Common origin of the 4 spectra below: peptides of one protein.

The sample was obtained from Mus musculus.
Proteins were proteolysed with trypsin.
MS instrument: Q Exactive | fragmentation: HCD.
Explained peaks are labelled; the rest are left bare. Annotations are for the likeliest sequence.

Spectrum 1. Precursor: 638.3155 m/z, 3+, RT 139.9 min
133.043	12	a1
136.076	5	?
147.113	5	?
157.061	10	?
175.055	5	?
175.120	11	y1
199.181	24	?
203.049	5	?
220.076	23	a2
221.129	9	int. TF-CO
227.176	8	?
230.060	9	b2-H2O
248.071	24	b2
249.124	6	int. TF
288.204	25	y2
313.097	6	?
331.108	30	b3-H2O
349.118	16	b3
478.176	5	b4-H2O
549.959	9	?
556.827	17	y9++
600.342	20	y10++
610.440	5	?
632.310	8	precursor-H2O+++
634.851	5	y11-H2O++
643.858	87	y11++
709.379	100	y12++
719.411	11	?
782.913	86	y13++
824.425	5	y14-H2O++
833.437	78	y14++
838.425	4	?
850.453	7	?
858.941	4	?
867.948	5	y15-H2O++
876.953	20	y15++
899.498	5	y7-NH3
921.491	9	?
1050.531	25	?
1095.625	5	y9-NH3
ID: C(cam)STFMSSPVTELRELR (confidence 99%)

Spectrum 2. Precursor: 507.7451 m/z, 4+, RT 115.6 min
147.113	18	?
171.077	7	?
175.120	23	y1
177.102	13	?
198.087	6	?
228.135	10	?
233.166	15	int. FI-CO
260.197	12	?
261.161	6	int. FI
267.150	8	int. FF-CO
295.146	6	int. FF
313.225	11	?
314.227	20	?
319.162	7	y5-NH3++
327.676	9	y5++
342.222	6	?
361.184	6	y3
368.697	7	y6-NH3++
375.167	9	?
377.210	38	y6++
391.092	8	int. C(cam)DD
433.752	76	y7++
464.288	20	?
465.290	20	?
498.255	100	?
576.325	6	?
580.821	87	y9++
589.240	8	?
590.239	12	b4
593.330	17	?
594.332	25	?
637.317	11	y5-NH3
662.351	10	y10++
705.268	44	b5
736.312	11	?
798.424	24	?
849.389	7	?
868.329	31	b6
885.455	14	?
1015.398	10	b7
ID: KWC(cam)DDYFFIVHRGER (confidence 99%)

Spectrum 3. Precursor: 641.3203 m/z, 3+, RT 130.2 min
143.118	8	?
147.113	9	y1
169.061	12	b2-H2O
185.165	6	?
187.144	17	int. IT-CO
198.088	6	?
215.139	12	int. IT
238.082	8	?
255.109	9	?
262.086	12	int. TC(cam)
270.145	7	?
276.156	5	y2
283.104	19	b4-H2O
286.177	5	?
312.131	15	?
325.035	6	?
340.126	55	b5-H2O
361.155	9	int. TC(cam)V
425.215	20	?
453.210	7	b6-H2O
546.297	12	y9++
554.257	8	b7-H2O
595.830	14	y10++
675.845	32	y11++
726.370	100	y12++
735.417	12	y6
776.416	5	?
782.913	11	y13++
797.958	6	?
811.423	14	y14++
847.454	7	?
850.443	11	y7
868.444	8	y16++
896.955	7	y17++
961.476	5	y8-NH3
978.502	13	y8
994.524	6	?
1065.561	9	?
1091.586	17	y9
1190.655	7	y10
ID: EGGGGITC(cam)VLQDGRVFEK (confidence 99%)

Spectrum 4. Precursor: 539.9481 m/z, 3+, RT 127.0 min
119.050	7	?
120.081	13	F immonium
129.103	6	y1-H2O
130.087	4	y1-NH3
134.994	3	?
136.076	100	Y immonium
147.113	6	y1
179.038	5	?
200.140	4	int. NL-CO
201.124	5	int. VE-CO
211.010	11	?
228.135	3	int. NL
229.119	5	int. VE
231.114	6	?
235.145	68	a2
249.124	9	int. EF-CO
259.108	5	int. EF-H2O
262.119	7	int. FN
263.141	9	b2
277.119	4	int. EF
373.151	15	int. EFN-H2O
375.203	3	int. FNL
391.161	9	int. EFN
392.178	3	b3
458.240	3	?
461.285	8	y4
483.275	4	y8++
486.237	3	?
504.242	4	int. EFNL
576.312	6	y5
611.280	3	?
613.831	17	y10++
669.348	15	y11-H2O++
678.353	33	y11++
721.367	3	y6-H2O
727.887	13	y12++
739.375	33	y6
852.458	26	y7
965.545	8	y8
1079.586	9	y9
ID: YVEFNLLYDRGTK (confidence 99%)

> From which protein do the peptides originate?
Oxygen-dependent coproporphyrinogen-III oxidase, mitochondrial (Cpox, P36552).

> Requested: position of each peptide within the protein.
CSTFMSSPVTELRELR (116-131), EGGGGITCVLQDGRVFEK (174-191), KWCDDYFFIVHRGER (306-320), YVEFNLLYDRGTK (381-393).

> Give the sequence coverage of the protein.
Residue count: 62 covered of 443 total (14%).